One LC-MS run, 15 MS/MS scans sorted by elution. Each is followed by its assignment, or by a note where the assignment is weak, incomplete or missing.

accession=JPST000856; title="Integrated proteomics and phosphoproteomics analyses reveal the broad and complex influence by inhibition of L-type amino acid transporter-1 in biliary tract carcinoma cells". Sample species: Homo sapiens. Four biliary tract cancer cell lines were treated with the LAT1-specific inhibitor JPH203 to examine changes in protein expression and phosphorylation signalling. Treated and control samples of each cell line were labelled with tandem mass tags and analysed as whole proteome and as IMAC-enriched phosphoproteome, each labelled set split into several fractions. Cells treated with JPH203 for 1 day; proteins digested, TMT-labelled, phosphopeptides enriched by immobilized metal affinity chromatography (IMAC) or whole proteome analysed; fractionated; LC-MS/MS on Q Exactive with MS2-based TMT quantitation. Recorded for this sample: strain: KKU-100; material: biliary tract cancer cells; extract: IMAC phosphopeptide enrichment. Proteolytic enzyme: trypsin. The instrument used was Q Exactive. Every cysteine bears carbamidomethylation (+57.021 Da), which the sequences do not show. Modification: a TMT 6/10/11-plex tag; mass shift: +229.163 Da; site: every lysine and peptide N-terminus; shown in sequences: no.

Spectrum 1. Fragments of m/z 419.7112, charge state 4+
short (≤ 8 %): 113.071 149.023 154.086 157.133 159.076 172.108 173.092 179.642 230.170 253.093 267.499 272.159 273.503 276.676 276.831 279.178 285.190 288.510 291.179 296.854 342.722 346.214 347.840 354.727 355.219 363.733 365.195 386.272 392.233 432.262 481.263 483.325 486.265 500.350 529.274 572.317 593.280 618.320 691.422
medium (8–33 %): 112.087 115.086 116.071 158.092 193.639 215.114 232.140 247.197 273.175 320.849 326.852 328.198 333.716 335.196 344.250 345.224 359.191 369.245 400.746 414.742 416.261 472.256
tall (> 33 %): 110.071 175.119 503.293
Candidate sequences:
- RPS(+79.97)RHDNSAIGR isolated at M+1 | 0.50
- RPSRHDN(+0.98)S(+79.97)AIGR | 0.30
- RPSRHDNS(+79.97)AIGR isolated at M+1 | 0.20
Protein: Rho guanine nucleotide exchange factor 12 (ARHGEF12, Q9NZN5)
Species: Homo sapiens
Neutral mass: 1674.816 Da (M+1 peak)
Marked peaks (best match):
mz,ion
110.07,imm(H)
112.09,imm(R-NH3)
158.09,y1-NH3
159.08,int(SA)
175.12,y1
193.64,b1++
215.11,y2-NH3
230.17,whole tag
232.14,y2
253.09,int(HD)
272.16,int(SAI)
276.68,b3-H3PO4++
328.20,y3-NH3
345.22,y3
354.73,b4-H3PO4++
386.27,b1
416.26,y4
483.33,b2
486.27,y5-NH3
503.29,y5

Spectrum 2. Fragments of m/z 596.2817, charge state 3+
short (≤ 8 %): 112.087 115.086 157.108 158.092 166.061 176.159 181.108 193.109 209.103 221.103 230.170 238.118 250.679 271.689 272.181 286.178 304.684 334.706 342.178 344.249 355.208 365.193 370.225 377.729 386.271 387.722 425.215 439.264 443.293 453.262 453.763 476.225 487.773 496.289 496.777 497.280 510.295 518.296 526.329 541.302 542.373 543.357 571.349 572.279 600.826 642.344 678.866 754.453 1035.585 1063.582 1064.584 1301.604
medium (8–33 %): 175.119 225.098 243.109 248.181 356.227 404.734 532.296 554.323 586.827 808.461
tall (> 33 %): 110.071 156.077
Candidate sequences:
- RGQPAS(+79.97)PSAHM(+15.99)VSH | 0.99
Monoisotopic mass: 1785.8185 Da
Protein: Transcription cofactor vestigial-like protein 4 (VGLL4, Q14135)
Species: Homo sapiens
Neutral mass: 1785.823 Da
Marked peaks:
mz,ion
110.07,imm(H)
112.09,imm(R-NH3)
156.08,y1
181.11,int(AH-CO)
209.10,int(AH)
225.10,y2-H2O
230.17,whole tag
243.11,y2
286.18,b3++
334.71,b4++
342.18,y3
370.23,b5++
386.27,b1
404.73,b6-H3PO4++
425.22,y4-CH4SO
443.29,b2
453.26,b7-H3PO4++
496.78,b8-H3PO4++
532.30,b9-H3PO4++
543.36,a3
554.32,b3-NH3
571.35,b3
572.28,b9-H2O++
600.83,b10-H3PO4++
808.46,b6-H3PO4
1063.58,b9-H3PO4
1064.58,b9-H3PO4 M+1

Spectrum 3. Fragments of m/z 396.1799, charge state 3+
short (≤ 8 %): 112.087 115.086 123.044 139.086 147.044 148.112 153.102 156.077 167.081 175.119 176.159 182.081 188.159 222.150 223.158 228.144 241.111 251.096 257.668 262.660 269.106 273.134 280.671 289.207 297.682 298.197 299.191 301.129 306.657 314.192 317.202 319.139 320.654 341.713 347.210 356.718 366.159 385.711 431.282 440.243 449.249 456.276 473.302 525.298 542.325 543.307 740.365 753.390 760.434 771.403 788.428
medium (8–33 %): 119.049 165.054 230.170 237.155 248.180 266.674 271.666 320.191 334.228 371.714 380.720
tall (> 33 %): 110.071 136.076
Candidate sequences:
- SRS(+79.97)PMHY | 0.80
- none of these | 0.20
Neutral mass: 1185.518 Da
Marked peaks:
mz,ion
110.07,imm(H)
112.09,imm(R-NH3)
136.08,imm(Y)
182.08,y1
230.17,whole tag
237.16,b2++
241.11,int(MH-CO)
269.11,int(MH)
271.67,b3-H3PO4++
289.21,a1
301.13,y2-H2O
317.20,b1
319.14,y2
320.19,b4-H3PO4++
320.65,b3++
366.16,int(PMH)
385.71,b5-H3PO4++
456.28,b2-NH3
473.30,b2
542.33,b3-H3PO4

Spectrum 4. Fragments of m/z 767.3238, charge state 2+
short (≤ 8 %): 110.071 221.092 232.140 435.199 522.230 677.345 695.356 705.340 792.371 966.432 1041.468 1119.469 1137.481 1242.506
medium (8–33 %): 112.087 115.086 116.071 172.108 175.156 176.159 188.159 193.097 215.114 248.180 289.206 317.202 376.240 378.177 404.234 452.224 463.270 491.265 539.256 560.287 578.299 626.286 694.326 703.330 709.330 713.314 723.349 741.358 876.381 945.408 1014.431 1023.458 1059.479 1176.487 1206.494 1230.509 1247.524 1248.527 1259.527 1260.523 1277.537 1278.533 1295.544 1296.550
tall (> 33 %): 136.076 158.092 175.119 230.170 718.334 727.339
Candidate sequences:
- SSSS(+79.97)YSSSGYGR | 0.80
- SSSSYS(+79.97)SSGYGR | 0.20
Positional isomers that this scan does not fully resolve.
Protein: Plectin (PLEC, Q15149)
Species: Homo sapiens
Neutral mass: 1532.633 Da
Marked peaks (best match):
mz,ion
112.09,imm(R-NH3)
136.08,imm(Y)
158.09,y1-NH3
175.12,y1
193.10,int(GY-CO)
215.11,y2-NH3
221.09,int(GY)
230.17,whole tag
232.14,y2
289.21,a1
317.20,b1
376.24,a2
378.18,y3-NH3
404.23,b2
435.20,y4-NH3
452.22,y4
463.27,a3
491.27,b3
522.23,y5-NH3
539.26,y5
560.29,b4-H3PO4
626.29,y6
713.31,y7
718.33,precursor-H3PO4++
723.35,b5-H3PO4
876.38,y8
945.41,y9-H3PO4
1041.47,b9-H3PO4
1119.47,y11-H3PO4

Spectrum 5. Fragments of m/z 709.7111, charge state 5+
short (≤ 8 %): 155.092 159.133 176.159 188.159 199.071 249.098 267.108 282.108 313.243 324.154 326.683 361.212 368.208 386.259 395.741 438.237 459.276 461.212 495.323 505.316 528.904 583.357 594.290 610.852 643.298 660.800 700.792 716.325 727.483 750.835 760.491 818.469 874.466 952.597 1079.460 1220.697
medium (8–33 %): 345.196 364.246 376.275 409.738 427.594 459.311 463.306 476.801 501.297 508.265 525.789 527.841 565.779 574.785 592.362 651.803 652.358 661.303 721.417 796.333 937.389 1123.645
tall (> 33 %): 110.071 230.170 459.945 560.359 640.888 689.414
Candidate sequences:
- DRPHAS(+79.97)GT(+79.97)DGDES(+79.97)EEDPPEHKPSK | 0.90
Monoisotopic mass: 3543.5202 Da
Protein: Trimethylguanosine synthase (TGS1, Q96RS0)
Species: Homo sapiens
Neutral mass: 3543.519 Da
Marked peaks:
mz,ion
110.07,imm(H)
230.17,whole tag
249.10,int(EH-H2O)
267.11,int(EH)
324.15,int(PPE)
345.20,b1
368.21,b4++
376.28,y1
427.59,y7+++
438.24,b6-H3PO4++
459.31,y4++
459.95,y8+++
461.21,int(PPEH)
463.31,y2
495.32,int(HK)
501.30,b2
527.84,y5++
560.36,y3
583.36,y6-H2O++
592.36,y6++
640.89,y7++
689.41,y8++
700.79,b11-H3PO4++
721.42,int(PEHK)
818.47,int(PPEHK)

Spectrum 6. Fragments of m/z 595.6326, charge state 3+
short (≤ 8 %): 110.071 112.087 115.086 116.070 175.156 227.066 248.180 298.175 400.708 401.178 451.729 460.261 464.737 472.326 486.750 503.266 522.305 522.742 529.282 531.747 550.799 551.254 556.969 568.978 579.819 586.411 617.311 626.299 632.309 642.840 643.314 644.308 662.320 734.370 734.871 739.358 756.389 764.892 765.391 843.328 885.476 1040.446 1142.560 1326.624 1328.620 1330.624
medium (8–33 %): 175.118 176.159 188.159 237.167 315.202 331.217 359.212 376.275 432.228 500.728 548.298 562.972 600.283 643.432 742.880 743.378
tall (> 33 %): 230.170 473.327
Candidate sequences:
- ETS(+79.97)DREDGLPK | 0.98
Monoisotopic mass: 1783.8759 Da
Protein: Protein IWS1 homolog (IWS1, Q96ST2)
Species: Homo sapiens
Neutral mass: 1783.876 Da
Marked peaks:
mz,ion
112.09,imm(R-NH3)
230.17,whole tag
237.17,y2++
331.22,a1
359.21,b1
376.28,y1
400.71,b5-H3PO4++
401.18,int(DRE)
460.26,b2
473.33,y2
522.31,y7++
522.74,b7-H3PO4++
529.28,b3-H3PO4
551.25,b8-H3PO4++
562.97,precursor-H3PO4+++
579.82,y8++
586.41,y3
643.43,y4
644.31,b4-H3PO4

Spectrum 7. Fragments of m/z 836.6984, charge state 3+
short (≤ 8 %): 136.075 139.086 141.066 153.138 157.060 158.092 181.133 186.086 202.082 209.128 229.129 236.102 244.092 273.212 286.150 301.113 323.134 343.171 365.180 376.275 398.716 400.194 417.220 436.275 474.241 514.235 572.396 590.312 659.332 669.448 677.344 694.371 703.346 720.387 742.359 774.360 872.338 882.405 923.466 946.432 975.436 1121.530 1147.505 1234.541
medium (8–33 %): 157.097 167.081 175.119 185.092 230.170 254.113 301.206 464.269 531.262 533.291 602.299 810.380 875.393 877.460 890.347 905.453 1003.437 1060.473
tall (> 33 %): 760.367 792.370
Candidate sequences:
- AYSGSDLPS(+79.97)SSSGGAN(+0.98)GTAGGGGGAR | 0.90
Monoisotopic mass: 2507.0765 Da
Protein: E3 ubiquitin-protein ligase ZNRF2 (ZNRF2, Q8NHG8)
Species: Homo sapiens
Neutral mass: 2507.073 Da
Marked peaks:
mz,ion
136.08,imm(Y)
158.09,y1-NH3
175.12,y1
186.09,int(GGA)
202.08,int(SGG)
229.13,y2-NH3
230.17,whole tag
244.09,int(GAN(+0.98))
273.21,a1
286.15,y3-NH3
301.11,int(GGAN(+0.98))
301.21,b1
343.17,y4-NH3
400.19,y5-NH3
417.22,y5
436.28,a2
464.27,b2
474.24,y6
514.24,y7-NH3
531.26,y7
533.29,b3-H2O
590.31,b4-H2O
602.30,y8
677.34,b5-H2O
703.35,y9
742.36,y10-H2O
760.37,y10
792.37,b6-H2O
810.38,b6
875.39,y11
905.45,b7-H2O
923.47,b7
946.43,y12
1060.47,y14
1147.51,y15
1234.54,y16

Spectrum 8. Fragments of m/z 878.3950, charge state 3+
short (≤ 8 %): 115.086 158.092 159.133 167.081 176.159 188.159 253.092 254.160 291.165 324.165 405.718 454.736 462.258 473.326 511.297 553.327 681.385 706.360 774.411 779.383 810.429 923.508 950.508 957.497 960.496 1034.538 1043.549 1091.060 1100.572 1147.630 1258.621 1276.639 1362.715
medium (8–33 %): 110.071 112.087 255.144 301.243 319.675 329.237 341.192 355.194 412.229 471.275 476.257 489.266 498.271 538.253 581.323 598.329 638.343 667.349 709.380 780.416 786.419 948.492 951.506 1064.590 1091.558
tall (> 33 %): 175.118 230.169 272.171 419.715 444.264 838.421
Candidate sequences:
- VDHGAEIITQS(+79.97)PGRS(+79.97)SVAS(+79.97)PR | 0.80
- VDHGAEIITQS(+79.97)PGRSS(+79.97)VAS(+79.97)PR | 0.05
- VDHGAEIIT(+79.97)QSPGRS(+79.97)SVAS(+79.97)PR | 0.05
- VDHGAEIIT(+79.97)QS(+79.97)PGRSSVAS(+79.97)PR | 0.05
Positional isomers that this scan does not fully resolve.
Protein: Microtubule-associated protein 2 (MAP2, P11137)
Species: Homo sapiens
Neutral mass: 2632.163 Da
Marked peaks (best match):
mz,ion
110.07,imm(H)
112.09,imm(R-NH3)
158.09,y1-NH3
175.12,y1
230.17,whole tag
253.09,int(DH)
254.16,y2-H2O
255.14,y2-NH3
272.17,y2
291.17,b3++
301.24,a1
319.68,b4++
329.24,b1
341.19,y3-H3PO4
355.19,b5++
412.23,y4-H3PO4
419.72,b6++
444.26,b2
476.26,b7++
511.30,y5-H3PO4
538.25,y10-H3PO4++
553.33,a3
581.32,b3
598.33,y6-H3PO4
638.34,b4
681.39,a5
709.38,b5
779.38,b12++
810.43,a6
838.42,b6
923.51,a7
951.51,b7
1064.59,b8
1147.63,b9-H2O
1362.72,b11-H3PO4

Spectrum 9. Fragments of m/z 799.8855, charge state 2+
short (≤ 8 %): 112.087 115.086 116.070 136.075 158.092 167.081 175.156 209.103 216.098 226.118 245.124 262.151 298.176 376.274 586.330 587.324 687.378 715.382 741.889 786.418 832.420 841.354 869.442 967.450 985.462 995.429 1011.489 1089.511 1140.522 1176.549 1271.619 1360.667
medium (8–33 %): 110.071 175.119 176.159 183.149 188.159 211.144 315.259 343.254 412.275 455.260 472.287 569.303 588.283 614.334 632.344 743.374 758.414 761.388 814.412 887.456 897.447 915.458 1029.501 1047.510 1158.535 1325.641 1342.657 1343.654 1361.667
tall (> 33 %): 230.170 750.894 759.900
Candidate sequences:
- LS(+79.97)SDEATNPISR | 0.98
Monoisotopic mass: 1597.7552 Da
Protein: FMR1-interacting protein NUFIP2 (NUFIP2, Q7Z417)
Species: Homo sapiens
Neutral mass: 1597.756 Da
Marked peaks:
mz,ion
112.09,imm(R-NH3)
158.09,y1-NH3
175.12,y1
183.15,int(PI-CO)
211.14,int(PI)
216.10,int(TN)
230.17,whole tag
245.12,y2-NH3
262.15,y2
298.18,int(PIS)
315.26,a1
343.25,b1
412.28,b2-H3PO4
455.26,y4-NH3
472.29,y4
569.30,y5-NH3
586.33,y5
614.33,b4-H3PO4
687.38,y6
743.37,b5-H3PO4
750.89,precursor-H3PO4++
758.41,y7
814.41,b6-H3PO4
841.35,b5
869.44,y8-H2O
887.46,y8
915.46,b7-H3PO4
985.46,y9-NH3
995.43,b7-H2O
1029.50,b8-H3PO4
1089.51,y10
1158.54,y11-H3PO4

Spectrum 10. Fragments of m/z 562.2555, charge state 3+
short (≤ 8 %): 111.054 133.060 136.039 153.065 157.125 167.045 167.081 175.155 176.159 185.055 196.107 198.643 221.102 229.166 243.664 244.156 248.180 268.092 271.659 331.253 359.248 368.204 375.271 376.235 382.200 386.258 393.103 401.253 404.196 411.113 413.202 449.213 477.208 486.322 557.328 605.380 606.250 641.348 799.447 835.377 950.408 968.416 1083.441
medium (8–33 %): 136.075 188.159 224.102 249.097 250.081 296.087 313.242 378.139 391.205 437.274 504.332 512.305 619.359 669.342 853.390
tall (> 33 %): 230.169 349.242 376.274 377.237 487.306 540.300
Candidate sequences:
- FYES(+79.97)DDDQK | 0.99
Monoisotopic mass: 1683.7435 Da
Protein: AP-3 complex subunit beta-1 (AP3B1, O00203)
Species: Homo sapiens
Neutral mass: 1683.745 Da
Marked peaks:
mz,ion
136.08,imm(Y)
230.17,whole tag
244.16,y2-NH3++
349.24,a1
359.25,y1-NH3
376.27,y1
377.24,b1
486.32,y2-H2O
487.31,y2-NH3
504.33,y2
512.31,a2
540.30,b2
619.36,y3
641.35,a3
669.34,b3
853.39,b5-H3PO4
968.42,b6-H3PO4
1083.44,b7-H3PO4

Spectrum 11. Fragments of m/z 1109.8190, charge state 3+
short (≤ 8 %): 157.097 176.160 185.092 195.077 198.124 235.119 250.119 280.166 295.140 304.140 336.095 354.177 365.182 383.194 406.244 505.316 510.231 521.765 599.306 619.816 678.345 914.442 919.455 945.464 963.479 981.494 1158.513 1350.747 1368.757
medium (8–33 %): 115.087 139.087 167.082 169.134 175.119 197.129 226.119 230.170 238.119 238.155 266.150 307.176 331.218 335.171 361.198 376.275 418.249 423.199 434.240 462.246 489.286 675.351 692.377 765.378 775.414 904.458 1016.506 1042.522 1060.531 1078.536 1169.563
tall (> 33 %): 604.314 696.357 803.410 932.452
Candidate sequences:
- TSADAQEPAS(+79.97)PVVSPQQS(+79.97)PPTS(+79.97)PHTWR | 0.60
- TSADAQEPAS(+79.97)PVVS(+79.97)PQQSPPTS(+79.97)PHTWR | 0.20
- TSADAQEPASPVVS(+79.97)PQQS(+79.97)PPTS(+79.97)PHTWR | 0.15
Positional isomers that this scan does not fully resolve.
Protein: RalBP1-associated Eps domain-containing protein 1 (REPS1, Q96D71)
Species: Homo sapiens
Neutral mass: 3326.435 Da
Marked peaks (best match):
mz,ion
157.10,int(SP-CO)
167.08,int(SP-H2O)
169.13,int(PV-CO)
175.12,y1
185.09,int(SP)
197.13,int(PV)
198.12,int(PQ-CO)
226.12,int(PQ)
230.17,whole tag
235.12,int(PH)
331.22,b1
336.10,int(PAS(+79.97))
354.18,int(PQQ)
361.20,y2
383.19,y6-H3PO4++
418.25,b2
462.25,y3
489.29,b3
599.31,y4
604.31,b4
675.35,b5
678.35,y5-H2O
696.36,y5
765.38,y6-H3PO4
775.41,a6
803.41,b6
904.46,a7
914.44,b7-H2O
932.45,b7
963.48,y8-H3PO4
1060.53,y9-H3PO4
1158.51,y9
1169.56,b10-H3PO4

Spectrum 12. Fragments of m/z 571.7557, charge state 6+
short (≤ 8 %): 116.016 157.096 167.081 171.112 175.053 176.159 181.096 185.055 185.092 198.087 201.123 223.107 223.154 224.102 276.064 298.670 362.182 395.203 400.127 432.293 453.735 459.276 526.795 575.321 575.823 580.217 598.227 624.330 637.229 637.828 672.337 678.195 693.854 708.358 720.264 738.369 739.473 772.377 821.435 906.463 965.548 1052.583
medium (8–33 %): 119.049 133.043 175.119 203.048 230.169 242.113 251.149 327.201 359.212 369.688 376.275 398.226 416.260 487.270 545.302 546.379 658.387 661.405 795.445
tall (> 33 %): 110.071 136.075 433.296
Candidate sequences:
- EQHNVS(+79.97)PRDS(+79.97)AEGNDSYPSGIHLELQR isolated at M+1 | 0.35
- EQHNVS(+79.97)PRDSAEGNDSY(+79.97)PSGIHLELQR isolated at M+1 | 0.25
- EQHNVS(+79.97)PRDSAEGNDS(+79.97)YPSGIHLELQR isolated at M+1 | 0.25
- EQHNVS(+79.97)PRDSAEGN(+0.98)DS(+79.97)YPSGIHLELQR | 0.10
Protein: Sulfate transporter (SLC26A2, P50443)
Species: Homo sapiens
Neutral mass: 3424.491 Da (M+1 peak)
Marked peaks (best match):
mz,ion
110.07,imm(H)
136.08,imm(Y)
157.10,int(PS-CO)
167.08,int(PS-H2O)
171.11,int(GI)
175.12,y1
185.09,int(PS)
223.15,int(IH-CO)
224.10,int(PSG-H2O)
230.17,whole tag
242.11,int(PSG)
251.15,int(IH)
359.21,b1
369.69,b4++
395.20,int(SGIH)
398.23,y6++
416.26,y3
453.74,b6-H3PO4++
459.28,a2
487.27,b2
526.80,y9++
545.30,y4
575.32,y10++
575.82,y10++ M+1
624.33,b3
637.83,b9-H3PO4++
658.39,y5
738.37,b4
795.45,y6
906.46,b6-H3PO4
965.55,y8
1052.58,y9

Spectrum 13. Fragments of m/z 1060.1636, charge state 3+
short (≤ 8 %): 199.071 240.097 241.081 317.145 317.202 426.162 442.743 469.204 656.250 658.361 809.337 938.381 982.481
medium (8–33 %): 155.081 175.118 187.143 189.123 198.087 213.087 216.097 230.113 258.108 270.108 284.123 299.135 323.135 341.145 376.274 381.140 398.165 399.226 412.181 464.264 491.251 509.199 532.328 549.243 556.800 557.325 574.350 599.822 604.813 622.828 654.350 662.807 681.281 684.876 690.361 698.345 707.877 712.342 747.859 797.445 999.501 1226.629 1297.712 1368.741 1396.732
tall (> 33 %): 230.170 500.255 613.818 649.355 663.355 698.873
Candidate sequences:
- STRPGS(+79.97)SDINVAPGEQGPDQEETNTLVA | 0.85
- none of these | 0.15
Monoisotopic mass: 3177.4666 Da
Protein: Proton-coupled zinc antiporter SLC30A1 (SLC30A1, Q9Y6M5)
Species: Homo sapiens
Neutral mass: 3177.469 Da
Marked peaks:
mz,ion
155.08,int(PG)
189.12,y2
198.09,int(TN-H2O)
213.09,int(PD)
216.10,int(TN)
230.11,int(EQ-CO)
230.17,whole tag
240.10,int(EQ-H2O)
258.11,int(EQ)
270.11,int(GPD)
284.12,int(PGE)
299.14,int(TNT-H2O)
317.15,int(TNT)
317.20,b1
341.15,int(PDQ)
398.17,int(QGPD)
399.23,b6-H3PO4++
412.18,int(PGEQ)
442.74,b7-H3PO4++
469.20,int(PGEQG)
500.26,b8-H3PO4++
549.24,b8++
556.80,b9-H3PO4++
557.33,b3-NH3
574.35,b3
613.82,b10-H3PO4++
662.81,b10++
663.36,b11-H3PO4++
698.87,b12-H3PO4++
712.34,b11++
747.86,b12++
797.45,b6-H3PO4
999.50,b8-H3PO4
1226.63,b10-H3PO4
1396.73,b12-H3PO4

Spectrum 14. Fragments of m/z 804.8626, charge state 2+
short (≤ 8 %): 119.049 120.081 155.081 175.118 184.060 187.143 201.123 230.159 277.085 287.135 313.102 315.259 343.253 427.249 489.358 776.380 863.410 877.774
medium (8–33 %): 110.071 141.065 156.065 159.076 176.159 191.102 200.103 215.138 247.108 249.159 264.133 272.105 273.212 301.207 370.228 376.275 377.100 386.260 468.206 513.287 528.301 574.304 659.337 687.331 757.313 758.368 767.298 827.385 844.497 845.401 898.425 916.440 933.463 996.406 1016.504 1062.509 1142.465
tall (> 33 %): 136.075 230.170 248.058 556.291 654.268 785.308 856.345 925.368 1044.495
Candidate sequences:
- AS(+79.97)GEMASAQYITA | 0.99
Monoisotopic mass: 1607.7105 Da
Protein: Ubiquitin carboxyl-terminal hydrolase 14 (USP14, P54578)
Species: Homo sapiens
Neutral mass: 1607.711 Da
Marked peaks:
mz,ion
136.08,imm(Y)
141.07,int(AS-H2O)
159.08,int(AS)
187.14,int(IT-CO)
191.10,y2
200.10,int(AQ)
215.14,int(IT)
230.17,whole tag
273.21,a1
287.14,int(SAQ)
301.21,b1
370.23,b2-H3PO4
427.25,b3-H3PO4
468.21,b2
556.29,b4-H3PO4
654.27,b4
687.33,b5-H3PO4
757.31,a5
758.37,b6-H3PO4
767.30,b5-H2O
785.31,b5
845.40,b7-H3PO4
856.35,b6
916.44,b8-H3PO4
925.37,b7-H2O
996.41,b8-H2O
1044.50,b9-H3PO4
1142.47,b9

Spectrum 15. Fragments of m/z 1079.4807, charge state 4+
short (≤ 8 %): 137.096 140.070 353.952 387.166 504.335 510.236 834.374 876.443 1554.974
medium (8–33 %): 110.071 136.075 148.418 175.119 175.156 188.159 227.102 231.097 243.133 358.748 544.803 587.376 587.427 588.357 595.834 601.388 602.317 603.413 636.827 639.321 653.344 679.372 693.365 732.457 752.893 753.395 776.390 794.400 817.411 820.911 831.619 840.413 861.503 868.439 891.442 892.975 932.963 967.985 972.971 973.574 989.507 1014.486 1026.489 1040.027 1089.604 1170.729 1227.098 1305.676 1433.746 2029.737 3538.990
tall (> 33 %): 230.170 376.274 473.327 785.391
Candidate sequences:
- KQEEDDS(+79.97)LSDAGTY(+79.97)TIET(+79.97)EAQDTEVEEARK | 0.15
- KQEEDDS(+79.97)LSDAGT(+79.97)YTIET(+79.97)EAQDTEVEEARK | 0.15
- KQEEDDS(+79.97)LSDAGT(+79.97)Y(+79.97)TIETEAQDTEVEEARK | 0.15
- KQEEDDS(+79.97)LSDAGTY(+79.97)T(+79.97)IETEAQDTEVEEARK | 0.15
- none of these | 0.40
Positional isomers that this scan does not fully resolve.
Neutral mass: 4313.894 Da
Marked peaks (best match):
mz,ion
136.08,imm(Y)
230.17,whole tag
376.27,y1
544.80,b5++
587.43,b1
595.83,y8++
602.32,b6++
603.41,y3
636.83,b7-H3PO4++
653.34,y9++
693.37,b8-H3PO4++
732.46,y4
752.89,y11++
753.40,y11++ M+1
794.40,b10-H3PO4++
817.41,y12++
834.37,b10-H2O++
861.50,y5
973.57,b4
1089.60,y7
1305.68,y9
1433.75,y10